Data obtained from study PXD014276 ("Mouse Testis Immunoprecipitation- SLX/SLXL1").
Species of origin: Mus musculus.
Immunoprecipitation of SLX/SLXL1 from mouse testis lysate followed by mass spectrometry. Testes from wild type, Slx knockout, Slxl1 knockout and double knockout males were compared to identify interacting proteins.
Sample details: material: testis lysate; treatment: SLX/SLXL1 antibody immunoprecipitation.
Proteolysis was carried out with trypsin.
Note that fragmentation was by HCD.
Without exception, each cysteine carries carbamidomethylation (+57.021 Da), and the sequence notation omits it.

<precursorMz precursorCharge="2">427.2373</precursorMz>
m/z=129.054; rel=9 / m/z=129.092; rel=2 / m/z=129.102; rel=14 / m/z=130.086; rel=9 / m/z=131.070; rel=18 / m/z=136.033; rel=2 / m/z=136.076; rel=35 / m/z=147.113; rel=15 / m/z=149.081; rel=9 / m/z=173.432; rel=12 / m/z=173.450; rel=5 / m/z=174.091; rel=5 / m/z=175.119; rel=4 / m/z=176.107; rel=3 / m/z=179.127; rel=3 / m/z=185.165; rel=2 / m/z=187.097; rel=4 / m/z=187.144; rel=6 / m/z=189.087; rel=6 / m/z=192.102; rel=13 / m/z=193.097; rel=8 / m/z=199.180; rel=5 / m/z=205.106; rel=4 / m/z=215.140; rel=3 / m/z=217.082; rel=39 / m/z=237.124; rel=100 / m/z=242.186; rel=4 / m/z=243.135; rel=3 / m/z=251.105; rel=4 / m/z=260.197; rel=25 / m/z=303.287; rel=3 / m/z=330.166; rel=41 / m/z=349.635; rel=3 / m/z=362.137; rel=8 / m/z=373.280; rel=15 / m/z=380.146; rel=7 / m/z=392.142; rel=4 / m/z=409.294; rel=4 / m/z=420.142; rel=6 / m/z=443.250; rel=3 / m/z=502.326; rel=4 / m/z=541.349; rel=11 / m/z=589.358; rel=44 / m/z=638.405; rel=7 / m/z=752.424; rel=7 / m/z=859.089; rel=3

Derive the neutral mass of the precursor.
A neutral mass of 852.460 Da follows from (m/z − 1.00728) × 2.

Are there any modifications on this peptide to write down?
No, there is none to report.

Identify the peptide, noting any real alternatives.
TYSELLK
Confidence: very strong

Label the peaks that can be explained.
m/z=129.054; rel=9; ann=n/a / m/z=129.092; rel=2; ann=n/a / m/z=129.102; rel=14; ann=y1-H2O / m/z=130.086; rel=9; ann=y1-NH3 / m/z=131.070; rel=18; ann=n/a / m/z=136.033; rel=2; ann=n/a / m/z=136.076; rel=35; ann=immonium Y / m/z=147.113; rel=15; ann=y1 / m/z=149.081; rel=9; ann=n/a / m/z=173.432; rel=12; ann=n/a / m/z=173.450; rel=5; ann=n/a / m/z=174.091; rel=5; ann=n/a / m/z=175.119; rel=4; ann=n/a / m/z=176.107; rel=3; ann=n/a / m/z=179.127; rel=3; ann=n/a / m/z=185.165; rel=2; ann=n/a / m/z=187.097; rel=4; ann=n/a / m/z=187.144; rel=6; ann=n/a / m/z=189.087; rel=6; ann=internal SE-CO / m/z=192.102; rel=13; ann=n/a / m/z=193.097; rel=8; ann=n/a / m/z=199.180; rel=5; ann=n/a / m/z=205.106; rel=4; ann=n/a / m/z=215.140; rel=3; ann=internal EL-CO / m/z=217.082; rel=39; ann=internal SE / m/z=237.124; rel=100; ann=a2 / m/z=242.186; rel=4; ann=y2-H2O / m/z=243.135; rel=3; ann=internal EL / m/z=251.105; rel=4; ann=internal YS / m/z=260.197; rel=25; ann=y2 / m/z=303.287; rel=3; ann=n/a / m/z=330.166; rel=41; ann=internal SEL / m/z=349.635; rel=3; ann=n/a / m/z=362.137; rel=8; ann=internal YSE-H2O / m/z=373.280; rel=15; ann=y3 / m/z=380.146; rel=7; ann=internal YSE / m/z=392.142; rel=4; ann=n/a / m/z=409.294; rel=4; ann=n/a / m/z=420.142; rel=6; ann=n/a / m/z=443.250; rel=3; ann=internal SELL / m/z=502.326; rel=4; ann=y4 / m/z=541.349; rel=11; ann=n/a / m/z=589.358; rel=44; ann=y5 / m/z=638.405; rel=7; ann=n/a / m/z=752.424; rel=7; ann=y6 / m/z=859.089; rel=3; ann=n/a